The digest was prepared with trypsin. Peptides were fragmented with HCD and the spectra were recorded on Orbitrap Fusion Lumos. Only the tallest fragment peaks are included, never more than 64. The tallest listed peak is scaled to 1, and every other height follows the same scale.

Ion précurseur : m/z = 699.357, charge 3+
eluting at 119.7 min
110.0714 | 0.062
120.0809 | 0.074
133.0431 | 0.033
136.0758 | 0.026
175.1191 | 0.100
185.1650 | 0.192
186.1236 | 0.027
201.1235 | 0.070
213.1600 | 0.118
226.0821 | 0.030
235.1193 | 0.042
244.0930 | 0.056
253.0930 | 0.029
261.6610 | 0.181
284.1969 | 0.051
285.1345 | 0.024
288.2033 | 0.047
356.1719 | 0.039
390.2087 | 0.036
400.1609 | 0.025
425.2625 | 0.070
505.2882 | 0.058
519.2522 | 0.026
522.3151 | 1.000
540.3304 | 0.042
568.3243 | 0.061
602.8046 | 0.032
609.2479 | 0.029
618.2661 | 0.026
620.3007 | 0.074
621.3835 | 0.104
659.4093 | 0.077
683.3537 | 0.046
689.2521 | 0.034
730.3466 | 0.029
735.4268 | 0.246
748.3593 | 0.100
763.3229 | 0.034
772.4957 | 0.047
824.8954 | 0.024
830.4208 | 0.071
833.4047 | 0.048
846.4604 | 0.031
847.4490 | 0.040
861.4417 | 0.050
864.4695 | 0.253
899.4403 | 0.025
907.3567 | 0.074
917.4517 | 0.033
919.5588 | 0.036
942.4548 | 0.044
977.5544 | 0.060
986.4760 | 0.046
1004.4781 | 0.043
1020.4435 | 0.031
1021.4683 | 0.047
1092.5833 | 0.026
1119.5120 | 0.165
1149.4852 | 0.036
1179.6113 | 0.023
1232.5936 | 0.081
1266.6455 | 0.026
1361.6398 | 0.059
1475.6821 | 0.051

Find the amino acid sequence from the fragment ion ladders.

The uncharged mass of the precursor at m/z 699.357 (3+) is 2095.049 Da.

y ladder (C-terminus first), start = water + proton (19.018):
y1 175.1191: +156.1013 = R
y2 288.2033: +113.0842 = L/I
y3 425.2625: +137.0592 = H
y4 522.3151: +97.0526 = P
y5 621.3835: +99.0684 = V
y6 735.4268: +114.0433 = N
y7 864.4695: +129.0427 = E
y8 977.5544: +113.0849 = L/I
y9 1092.5833: +115.0289 = D
y10 1179.6113: +87.0280 = S
y11 1266.6455: +87.0342 = S
From the last y ion to the intact peptide (MH+): 829.41 = residues left unassigned

b ladder from the N-terminus, baseline proton = 1.007:
b2 213.1600: +212.1527 = tentatively L/I + V, order unknown
b3 284.1969: +71.0369 = A
b5 568.3243: +284.1274 = tentatively F + H, order unknown
b6 683.3537: +115.0294 = D
b7 830.4208: +147.0671 = F
b8 917.4517: +87.0309 = S
b9 1004.4781: +87.0264 = S
b10 1119.5120: +115.0339 = D
b11 1232.5936: +113.0816 = L/I
b12 1361.6398: +129.0462 = E
b13 1475.6821: +114.0423 = N

Together the steps give [212.1527 Da]A[284.1274 Da]DFSSDLENVPHLR, with each open stretch written as its mass. L stands for leucine or isoleucine, which have the same mass.

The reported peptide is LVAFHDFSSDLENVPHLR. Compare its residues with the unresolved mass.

212.1527 Da is LV, whose residues add up to 212.152.
284.1274 Da is FH, whose residues add up to 284.127.
Its calculated mass is 2095.049 Da, and the precursor gives 2095.049.

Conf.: 99%
Assigned peaks:
175.1191	y(1) +R
288.2033	y(2) +L
425.2625	y(3) +H
522.3151	y(4) +P
261.6610	y(4) 2+
621.3835	y(5) +V
735.4268	y(6) +N
864.4695	y(7) +E
977.5544	y(8) +L
1092.5833	y(9) +D
1179.6113	y(10) +S
1266.6455	y(11) +S
833.4047	y(14) 2+ +HDF
942.4548	y(16) 2+ +AF
213.1600	b(2) +LV
284.1969	b(3) +A
568.3243	b(5) +FH
683.3537	b(6) +D
830.4208	b(7) +F
917.4517	b(8) +S
1004.4781	b(9) +S
1119.5120	b(10) +D
1232.5936	b(11) +L
1361.6398	b(12) +E
1475.6821	b(13) +N
505.2882	y(4)-NH3
846.4604	y(7)-H2O
847.4490	y(7)-NH3
824.8954	y(14)-NH3 2+
899.4403	b(8)-H2O
986.4760	b(9)-H2O
185.1650	a(2)
540.3304	a(5)
226.0821	int EN-H2O
235.1193	int PH
244.0930	int EN
253.0930	int HD
285.1345	int FH
356.1719	int AFH
400.1609	int FHD
110.0714	immonium H
120.0809	immonium F